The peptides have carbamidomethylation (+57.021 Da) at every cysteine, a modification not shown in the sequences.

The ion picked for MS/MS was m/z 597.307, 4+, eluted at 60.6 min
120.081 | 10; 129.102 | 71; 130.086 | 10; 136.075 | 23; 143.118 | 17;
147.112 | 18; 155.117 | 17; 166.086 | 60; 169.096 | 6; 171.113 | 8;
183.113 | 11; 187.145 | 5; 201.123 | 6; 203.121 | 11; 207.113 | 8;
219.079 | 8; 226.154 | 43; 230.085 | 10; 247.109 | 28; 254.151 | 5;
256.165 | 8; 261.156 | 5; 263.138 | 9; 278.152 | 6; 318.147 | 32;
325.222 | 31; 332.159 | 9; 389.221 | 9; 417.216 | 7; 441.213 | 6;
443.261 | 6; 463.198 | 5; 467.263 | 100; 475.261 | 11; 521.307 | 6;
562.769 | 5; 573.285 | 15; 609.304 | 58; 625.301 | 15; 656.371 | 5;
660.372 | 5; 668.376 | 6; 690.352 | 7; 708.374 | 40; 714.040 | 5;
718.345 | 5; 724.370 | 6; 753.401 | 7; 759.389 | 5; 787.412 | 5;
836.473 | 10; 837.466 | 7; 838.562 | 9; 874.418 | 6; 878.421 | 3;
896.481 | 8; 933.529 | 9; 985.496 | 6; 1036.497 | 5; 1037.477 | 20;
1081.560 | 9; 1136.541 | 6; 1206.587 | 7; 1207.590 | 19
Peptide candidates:
  VM[+15.9949]AVYNSVKDITDPKVPAYMK selected as M+1: 90%
Monoisotopic mass: 2384.2120 Da
Intensity explained: 54%
Precursor neutral mass: 2385.199 Da (M+1 peak)
Residues whose order the peaks leave open: V1-M2, Y5-V8, K9-D13, P17-A18
Fragment ions: y1-H2O (129.102), y1-NH3 (130.086), Imm-Y (136.075), y1 (147.112), b2-CH4SO (183.113), b2 (247.109), b3-CH4SO (254.151), y2 (278.152), b3 (318.147), internal PKV (325.222), internal PAY (332.159), a4 (389.221), b4 (417.216), y3 (441.213), internal PAYM (463.198), y8 2+ (467.263), y5 (609.304), internal PKVPAY (656.371), y6 (708.374), b13-NH3 2+ (718.345), y13 2+ (753.401), y7 (836.473), y8 (933.529)

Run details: The proteins had been digested by trypsin. Fragmentation mode: HCD.